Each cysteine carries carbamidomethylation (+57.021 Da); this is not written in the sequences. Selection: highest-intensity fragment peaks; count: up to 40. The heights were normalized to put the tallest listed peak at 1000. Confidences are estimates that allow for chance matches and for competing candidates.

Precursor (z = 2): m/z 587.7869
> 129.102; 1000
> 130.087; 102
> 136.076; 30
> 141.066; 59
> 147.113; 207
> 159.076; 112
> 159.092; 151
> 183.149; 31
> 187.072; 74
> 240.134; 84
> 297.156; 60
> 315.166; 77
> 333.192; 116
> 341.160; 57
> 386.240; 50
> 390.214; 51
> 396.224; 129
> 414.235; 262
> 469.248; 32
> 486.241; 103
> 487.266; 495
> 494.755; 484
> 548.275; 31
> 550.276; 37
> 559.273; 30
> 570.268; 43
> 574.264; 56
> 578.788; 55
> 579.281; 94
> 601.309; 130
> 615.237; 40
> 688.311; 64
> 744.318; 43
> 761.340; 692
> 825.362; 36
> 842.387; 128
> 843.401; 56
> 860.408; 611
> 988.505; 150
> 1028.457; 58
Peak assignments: 129.102 [y1-H2O]; 130.087 [y1-NH3]; 147.113 [y1]; 159.076 [a2]; 159.092 [imm. W]; 187.072 [b2]; 297.156 [b3-H2O]; 315.166 [b3]; 333.192 [y2]; 341.160 [internal-PGW]; 386.240 [a4]; 390.214 [y3]; 396.224 [b4-H2O]; 414.235 [b4]; 486.241 [y8-NH3²⁺]; 487.266 [y4]; 494.755 [y8²⁺]; 550.276 [y9-H2O²⁺]; 559.273 [y9²⁺]; 574.264 [b5]; 578.788 [prec-H2O²⁺]; 601.309 [y5]; 688.311 [b6]; 744.318 [y6-NH3]; 761.340 [y6]; 825.362 [b8-NH3]; 842.387 [b8]; 860.408 [y7]; 988.505 [y8]; 1028.457 [b9]
Peptide call: GEKVCNPGWK (99%)
Formula: C51H79N15O15S | Monoisotopic mass: 1173.5601 Da | Intensity explained: 92% | Bonds covered: 9 of 9 | Neutral mass: 1173.559 Da | Residues whose order the peaks leave open: none

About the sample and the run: The sample: run type: standard. These are HCD spectra. The sample consists of synthetic peptides.